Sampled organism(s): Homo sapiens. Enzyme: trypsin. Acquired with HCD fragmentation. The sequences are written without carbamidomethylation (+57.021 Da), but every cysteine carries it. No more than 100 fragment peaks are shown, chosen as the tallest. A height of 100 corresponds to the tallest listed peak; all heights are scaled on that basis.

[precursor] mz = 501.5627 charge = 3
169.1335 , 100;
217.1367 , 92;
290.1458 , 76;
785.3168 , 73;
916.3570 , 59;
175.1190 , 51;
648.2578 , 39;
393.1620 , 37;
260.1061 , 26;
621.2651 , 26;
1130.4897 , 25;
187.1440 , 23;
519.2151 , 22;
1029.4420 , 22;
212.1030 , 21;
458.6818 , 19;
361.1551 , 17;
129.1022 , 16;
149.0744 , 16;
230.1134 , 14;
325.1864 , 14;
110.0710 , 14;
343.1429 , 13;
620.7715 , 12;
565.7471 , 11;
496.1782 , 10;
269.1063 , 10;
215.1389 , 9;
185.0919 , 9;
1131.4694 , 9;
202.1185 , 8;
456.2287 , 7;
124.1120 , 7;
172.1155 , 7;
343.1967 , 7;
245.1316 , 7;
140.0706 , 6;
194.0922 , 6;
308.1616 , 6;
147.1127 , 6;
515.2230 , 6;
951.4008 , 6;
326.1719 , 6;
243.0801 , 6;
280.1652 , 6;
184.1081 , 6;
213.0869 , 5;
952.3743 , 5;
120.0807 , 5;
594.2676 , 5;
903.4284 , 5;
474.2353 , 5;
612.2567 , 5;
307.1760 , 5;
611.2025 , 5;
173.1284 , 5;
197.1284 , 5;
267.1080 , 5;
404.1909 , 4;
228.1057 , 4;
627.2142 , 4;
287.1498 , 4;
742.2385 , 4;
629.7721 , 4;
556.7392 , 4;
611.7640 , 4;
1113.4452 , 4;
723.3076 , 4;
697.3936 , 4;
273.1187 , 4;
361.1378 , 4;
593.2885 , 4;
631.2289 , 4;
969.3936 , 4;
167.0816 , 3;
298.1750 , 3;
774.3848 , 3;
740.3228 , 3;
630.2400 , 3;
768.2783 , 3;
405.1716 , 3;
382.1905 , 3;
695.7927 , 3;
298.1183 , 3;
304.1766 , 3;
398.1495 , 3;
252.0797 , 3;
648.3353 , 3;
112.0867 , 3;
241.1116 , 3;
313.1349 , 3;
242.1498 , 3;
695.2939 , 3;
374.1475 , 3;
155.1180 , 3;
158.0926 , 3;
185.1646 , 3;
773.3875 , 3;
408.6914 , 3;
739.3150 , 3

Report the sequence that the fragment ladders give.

A precursor at m/z 501.5627 with charge 3+ means a neutral mass of 1501.666 Da.

y ions: C-terminus first, starting mass water plus a proton (19.018):
y1 175.1190: +156.1012 = R
y2 290.1458: +115.0268 = D
y3 405.1716: +115.0258 = D
y4 519.2151: +114.0435 = N
y5 648.2578: +129.0427 = E
y6 785.3168: +137.0590 = H
y7 916.3570: +131.0402 = M
y8 1029.4420: +113.0850 = L/I
y9 1130.4897: +101.0477 = T
From the last y ion up to MH+: 372.18 = a gap that this step does not resolve

Starting from a proton (1.007), the b series reads from the N-terminus:
b2 245.1316: +244.1243 = maybe F + P, or L/I + M; order not shown
b4 474.2353: +229.1037 = maybe Q + T; order not shown

Joining the ladders at b 245.1316 and y 1130.4897: 128.06 = Q

That gives [244.1243]QTLMHENDDR; these steps do not settle the rest. L stands for leucine or isoleucine, which have the same mass.

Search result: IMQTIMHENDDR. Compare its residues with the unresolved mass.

244.1243: IM, 244.125 by calculation
Total: 1501.665 Da calculated, 1501.666 Da from the precursor.

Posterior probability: 99%
Assignments: y_1 at 175.1190, y_2 at 290.1458, y_3 at 405.1716, y_4 at 519.2151, y_5 at 648.2578, y_6 at 785.3168, y_6^2 at 393.1620, y_7 at 916.3570, y_7^2 at 458.6818, y_8 at 1029.4420, y_8^2 at 515.2230, y_9 at 1130.4897, y_9^2 at 565.7471, y_10^2 at 629.7721, y_11^2 at 695.2939, b_2 at 245.1316, b_4 at 474.2353, y_1-NH3 at 158.0926, y_2-NH3 at 273.1187, y_5-NH3 at 631.2289, y_9-H2O^2 at 556.7392, y_10-H2O^2 at 620.7715, y_10-NH3^2 at 621.2651, b_4-H2O at 456.2287, a_2 at 217.1367, int(TI-CO) at 187.1440, int(TI-H2O) at 197.1284, int(QT-CO) at 202.1185, int(QT-H2O) at 212.1030, int(TI) at 215.1389, int(QT) at 230.1134, int(MH-CO) at 241.1116, int(MQ) at 260.1061, int(HE) at 267.1080, int(MH) at 269.1063, int(QTI-H2O) at 325.1864, int(MQT-H2O) at 343.1429, int(QTI) at 343.1967, int(MQT) at 361.1551, int(IMH) at 382.1905, int(MHE) at 398.1495, int(HEND) at 496.1782, imm H at 110.0710, imm R-NH3 at 112.0867, y_11^2 iso1 at 695.7927